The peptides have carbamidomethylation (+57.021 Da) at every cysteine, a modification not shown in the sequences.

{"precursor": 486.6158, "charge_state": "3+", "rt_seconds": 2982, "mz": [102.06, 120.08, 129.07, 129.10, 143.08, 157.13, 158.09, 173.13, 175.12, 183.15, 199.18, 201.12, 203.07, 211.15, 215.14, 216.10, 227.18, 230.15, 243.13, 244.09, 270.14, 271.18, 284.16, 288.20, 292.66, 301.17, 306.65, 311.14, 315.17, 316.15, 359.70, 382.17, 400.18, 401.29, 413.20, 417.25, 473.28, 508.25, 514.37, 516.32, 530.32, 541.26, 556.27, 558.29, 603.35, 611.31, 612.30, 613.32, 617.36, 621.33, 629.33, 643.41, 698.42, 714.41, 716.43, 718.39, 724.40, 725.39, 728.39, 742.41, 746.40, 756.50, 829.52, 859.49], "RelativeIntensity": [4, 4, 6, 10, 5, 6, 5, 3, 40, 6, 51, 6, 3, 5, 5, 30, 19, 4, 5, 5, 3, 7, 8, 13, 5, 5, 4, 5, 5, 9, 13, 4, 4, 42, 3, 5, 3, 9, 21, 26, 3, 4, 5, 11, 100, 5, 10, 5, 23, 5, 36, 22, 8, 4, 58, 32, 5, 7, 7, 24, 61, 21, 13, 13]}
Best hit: TKEQAAILSDLLR, 98%
Molecular formula: C63H112N18O21 | Calculated monoisotopic mass: 1456.8249 Da | Intensity explained: 59% | Bond coverage: 9 of 12 | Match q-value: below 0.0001 | Protein: Uroporphyrin-III C-methyltransferase (hemD, Q0RS15) | Species: Frankia alni | Order not fixed by the main ion series: T1-K2, E3-A5
Ions assigned:
| m/z | ion |
|---|---|
| 603.35 | y5 |
| 716.43 | y6 |
| 199.18 | internal IL-CO |
| 401.29 | y3 |
| 175.12 | y1 |
| 629.33 | b6 |
| 516.32 | y4 |
| 742.41 | b7 |
| 227.18 | internal IL |
| 829.52 | y7 |
| 288.20 | y2 |
| 558.29 | b5 |
| 612.30 | b6-NH3 |
| 316.15 | internal LSD |
| 698.42 | y6-H2O |
| 271.18 | y2-NH3 |
| 725.39 | b7-NH3 |
| 201.12 | internal LS |
| 315.17 | b6(2+) |
| 143.08 | internal AA |
| 611.31 | b6-H2O |
| 158.09 | y1-NH3 |
| 724.40 | b7-H2O |
| 230.15 | b2 |
| 541.26 | b5-NH3 |
| 714.41 | a7 |
| 102.06 | immonium E |
| 306.65 | b6-NH3(2+) |
| 400.18 | internal EQAA |
| 203.07 | internal SD |
| 173.13 | internal LS-CO |

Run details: Sample source (organism): Frankia alni ACN14a. The sample: strain: ACN14a. Digestion enzyme: trypsin. Tandem mass spectra were obtained on Q Exactive.